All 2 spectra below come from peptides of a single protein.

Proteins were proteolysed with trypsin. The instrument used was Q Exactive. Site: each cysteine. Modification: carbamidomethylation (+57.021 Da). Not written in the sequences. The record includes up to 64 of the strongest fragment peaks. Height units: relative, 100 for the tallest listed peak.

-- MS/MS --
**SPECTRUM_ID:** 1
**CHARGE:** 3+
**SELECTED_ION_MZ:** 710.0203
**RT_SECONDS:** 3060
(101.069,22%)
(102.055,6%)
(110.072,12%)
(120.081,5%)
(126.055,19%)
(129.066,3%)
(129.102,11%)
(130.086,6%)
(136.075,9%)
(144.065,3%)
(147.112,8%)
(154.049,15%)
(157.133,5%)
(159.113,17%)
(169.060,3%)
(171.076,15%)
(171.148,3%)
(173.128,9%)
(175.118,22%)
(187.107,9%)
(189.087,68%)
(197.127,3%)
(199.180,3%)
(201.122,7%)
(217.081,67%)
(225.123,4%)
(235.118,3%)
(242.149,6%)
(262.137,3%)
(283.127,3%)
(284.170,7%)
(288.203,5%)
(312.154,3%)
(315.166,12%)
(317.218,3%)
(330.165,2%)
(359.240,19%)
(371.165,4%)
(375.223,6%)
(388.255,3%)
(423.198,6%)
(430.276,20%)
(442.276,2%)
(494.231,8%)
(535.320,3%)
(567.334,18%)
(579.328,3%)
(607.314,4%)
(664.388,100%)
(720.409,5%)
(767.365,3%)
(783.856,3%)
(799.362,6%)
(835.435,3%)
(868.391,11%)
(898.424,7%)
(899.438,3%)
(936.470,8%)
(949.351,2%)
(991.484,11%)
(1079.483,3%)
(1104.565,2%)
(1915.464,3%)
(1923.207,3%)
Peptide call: AIDHGIM[Oxidation]NPNITDGQFAGLK
Reliability: very strong
Alternatives: -
Identified fragments: y1 = 147.11, y3 = 317.22, y3(2+) = 159.11, y4 = 388.26, y5 = 535.32, y7 = 720.41, y8 = 835.44, y9 = 936.47, b5 = 494.23, b6 = 607.31, b8 = 868.39, b10 = 1079.48, b19(2+) = 991.48, y1-H2O = 129.10, y1-NH3 = 130.09, a2 = 157.13, imm. Q = 101.07, imm. H = 110.07, imm. F = 120.08

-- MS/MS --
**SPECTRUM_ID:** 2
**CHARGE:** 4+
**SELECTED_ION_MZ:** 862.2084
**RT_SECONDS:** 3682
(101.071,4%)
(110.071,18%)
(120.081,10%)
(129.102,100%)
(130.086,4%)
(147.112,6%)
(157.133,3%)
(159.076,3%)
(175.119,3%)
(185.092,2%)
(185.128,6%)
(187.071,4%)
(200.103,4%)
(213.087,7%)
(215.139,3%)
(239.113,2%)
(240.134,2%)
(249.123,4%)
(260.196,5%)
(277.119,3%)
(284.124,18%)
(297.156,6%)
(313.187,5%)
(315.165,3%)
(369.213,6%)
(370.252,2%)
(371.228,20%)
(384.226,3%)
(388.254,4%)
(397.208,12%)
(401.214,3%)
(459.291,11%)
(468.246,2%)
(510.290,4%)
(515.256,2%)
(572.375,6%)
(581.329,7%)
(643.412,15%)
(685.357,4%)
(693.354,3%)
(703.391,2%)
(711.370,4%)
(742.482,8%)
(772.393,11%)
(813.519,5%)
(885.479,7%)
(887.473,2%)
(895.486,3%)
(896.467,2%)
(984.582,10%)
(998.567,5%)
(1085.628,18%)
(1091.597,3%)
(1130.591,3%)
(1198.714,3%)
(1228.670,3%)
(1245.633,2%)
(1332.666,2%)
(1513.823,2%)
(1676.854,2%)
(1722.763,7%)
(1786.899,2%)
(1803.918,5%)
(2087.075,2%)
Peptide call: EGKPDAIIALTHIDSDQKGEEITGNAVALAQIK
Reliability: very strong
Alternatives: -
Identified fragments: y1 = 147.11, y2 = 260.20, y3 = 388.25, y4 = 459.29, y5 = 572.38, y6 = 643.41, y7 = 742.48, y8 = 813.52, y10 = 984.58, y11 = 1085.63, y12 = 1198.71, y15 = 1513.82, y20 = 2087.08, b2 = 187.07, b3 = 315.17, b7 = 711.37, b9 = 895.49, b16 = 1676.85, y1-H2O = 129.10, y1-NH3 = 130.09, y3-NH3 = 371.23, b3-H2O = 297.16, b7-H2O = 693.35, b12-H2O = 1228.67, b17-H2O = 1786.90, a2 = 159.08, internal AI-CO = 157.13, internal PD-CO = 185.09, internal AI = 185.13, internal AQ = 200.10, internal PD = 213.09, internal LT = 215.14, internal TH = 239.11, internal PDA = 284.12, internal LAQ = 313.19, internal ALAQ = 384.23, internal PDAI = 397.21, internal PDAII = 510.29, internal PDAIIA = 581.33, imm. Q = 101.07, imm. H = 110.07
Looks chimeric with: FENSDMLLSGINPER [z=2] - y1 = 175.12, b2 = 277.12, y3 = 401.21, y4 = 515.26, y6 = 685.36, y7 = 772.39, y8 = 885.48, y9 = 998.57

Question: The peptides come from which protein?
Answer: 5'-Nucleotidase C-terminal domain-containing protein (HMPREF9195_01411, A0AA87NRB0, Treponema medium).

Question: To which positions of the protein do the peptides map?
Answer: EGKPDAIIALTHIDSDQKGEEITGNAVALAQIK (228-260), AIDHGIMNPNITDGQFAGLK (429-448).

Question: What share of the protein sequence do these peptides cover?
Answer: 53 of its 535 residues (10%).